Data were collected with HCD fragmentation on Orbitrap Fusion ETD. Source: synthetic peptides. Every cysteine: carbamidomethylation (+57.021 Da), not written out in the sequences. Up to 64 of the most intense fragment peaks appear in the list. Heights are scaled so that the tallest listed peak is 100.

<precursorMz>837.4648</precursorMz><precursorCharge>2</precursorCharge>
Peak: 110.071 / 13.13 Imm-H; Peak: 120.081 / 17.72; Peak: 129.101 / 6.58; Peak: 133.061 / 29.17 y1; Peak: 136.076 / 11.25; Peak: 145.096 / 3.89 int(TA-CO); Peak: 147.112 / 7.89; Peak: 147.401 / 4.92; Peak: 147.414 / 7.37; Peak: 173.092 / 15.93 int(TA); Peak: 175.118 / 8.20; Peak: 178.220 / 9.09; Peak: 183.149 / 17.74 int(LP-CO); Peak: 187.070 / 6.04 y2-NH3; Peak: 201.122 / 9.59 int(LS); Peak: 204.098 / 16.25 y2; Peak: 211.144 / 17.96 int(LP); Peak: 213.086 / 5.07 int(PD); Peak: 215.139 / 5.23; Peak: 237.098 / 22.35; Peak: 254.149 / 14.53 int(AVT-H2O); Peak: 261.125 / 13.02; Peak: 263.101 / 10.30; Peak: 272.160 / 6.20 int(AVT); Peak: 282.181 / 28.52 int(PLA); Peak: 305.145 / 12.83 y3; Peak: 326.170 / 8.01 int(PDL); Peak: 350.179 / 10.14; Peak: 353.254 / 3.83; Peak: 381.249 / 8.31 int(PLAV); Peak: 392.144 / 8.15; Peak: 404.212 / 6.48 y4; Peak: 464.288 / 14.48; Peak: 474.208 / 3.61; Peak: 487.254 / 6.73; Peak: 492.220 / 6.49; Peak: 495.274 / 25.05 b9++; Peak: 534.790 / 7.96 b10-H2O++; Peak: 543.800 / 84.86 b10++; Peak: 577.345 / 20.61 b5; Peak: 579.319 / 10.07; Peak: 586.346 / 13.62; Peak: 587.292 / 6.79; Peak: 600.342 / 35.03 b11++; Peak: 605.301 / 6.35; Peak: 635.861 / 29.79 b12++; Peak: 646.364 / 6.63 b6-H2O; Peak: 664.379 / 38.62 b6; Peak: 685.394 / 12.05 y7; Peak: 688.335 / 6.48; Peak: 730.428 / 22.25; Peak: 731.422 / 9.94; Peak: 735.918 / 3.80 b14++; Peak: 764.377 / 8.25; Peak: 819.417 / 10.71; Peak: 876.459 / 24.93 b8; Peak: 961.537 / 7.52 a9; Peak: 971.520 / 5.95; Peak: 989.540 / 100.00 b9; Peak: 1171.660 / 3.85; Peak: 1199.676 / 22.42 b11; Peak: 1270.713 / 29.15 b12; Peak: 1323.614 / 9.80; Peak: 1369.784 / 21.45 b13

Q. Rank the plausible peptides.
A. VLNHLSPDLPLAVTAN
Match confidence: firm
Runners-up: none

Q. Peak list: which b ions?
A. b5, b6, b8, b9, b10, b11, b12, b13 and b14.

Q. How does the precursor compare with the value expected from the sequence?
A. The deviation from the calculated m/z of 837.4647 is +0.1 ppm.

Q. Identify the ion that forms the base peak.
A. Ion b9 is the peak at m/z 989.540: the first 9 residues (VLNHLSPDL), charge 1+.

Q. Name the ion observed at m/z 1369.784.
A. The peak at m/z 1369.784 is assigned to b13, which represents the first 13 residues (VLNHLSPDLPLAV), charge 1+.